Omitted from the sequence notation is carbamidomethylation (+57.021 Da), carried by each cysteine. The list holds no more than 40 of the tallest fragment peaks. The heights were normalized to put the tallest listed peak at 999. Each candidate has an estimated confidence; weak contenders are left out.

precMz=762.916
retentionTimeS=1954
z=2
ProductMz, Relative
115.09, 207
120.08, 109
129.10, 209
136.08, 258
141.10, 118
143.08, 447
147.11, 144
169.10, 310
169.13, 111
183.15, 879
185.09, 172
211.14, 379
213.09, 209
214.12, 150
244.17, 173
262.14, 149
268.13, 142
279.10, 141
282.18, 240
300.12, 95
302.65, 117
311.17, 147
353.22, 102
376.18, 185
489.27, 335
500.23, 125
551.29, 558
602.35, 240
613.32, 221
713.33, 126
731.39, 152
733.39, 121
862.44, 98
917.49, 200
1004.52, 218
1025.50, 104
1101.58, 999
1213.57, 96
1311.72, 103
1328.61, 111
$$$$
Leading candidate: AAAPLPSSVELINDK - 99%
Calculated mass: 1523.8195 Da
Matched intensity: 77%
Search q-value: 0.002
From protein: Nonmuscle myosin II heavy chain (EmuJ_000250300, A0A087W258)
Position in protein: 508-522
Taxon: Echinococcus multilocularis
Precursor neutral mass: 1523.817 Da
Order not shown by the fragments: S8-V9
Ion assignments: 115.09 is a(2); 129.10 is y(1)-H2O; 141.10 is internal-AP-CO; 143.08 is b(2); 147.11 is y(1); 169.10 is internal-AP; 183.15 is internal-PL-CO; 185.09 is internal-PS; 211.14 is internal-PL; 214.12 is b(3); 262.14 is y(2); 282.18 is internal-APL; 311.17 is b(4); 376.18 is y(3); 489.27 is y(4); 500.23 is internal-PSSVE; 551.29 is y(10)^2; 602.35 is y(5); 613.32 is internal-PSSVEL; 731.39 is y(6); 917.49 is y(8); 1004.52 is y(9); 1101.58 is y(10); 1311.72 is y(12)

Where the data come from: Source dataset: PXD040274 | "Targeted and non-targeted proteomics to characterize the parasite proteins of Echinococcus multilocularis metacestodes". The sample derives from Echinococcus multilocularis. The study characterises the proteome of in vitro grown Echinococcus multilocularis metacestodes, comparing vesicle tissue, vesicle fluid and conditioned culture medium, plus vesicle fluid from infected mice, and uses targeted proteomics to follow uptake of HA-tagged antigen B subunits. Experimental condition: material: metacestode vesicle tissue; method: nanoLC C18, Q Exactive, data-dependent label-free. Enzyme used for proteolysis: trypsin. Dissociation method: HCD.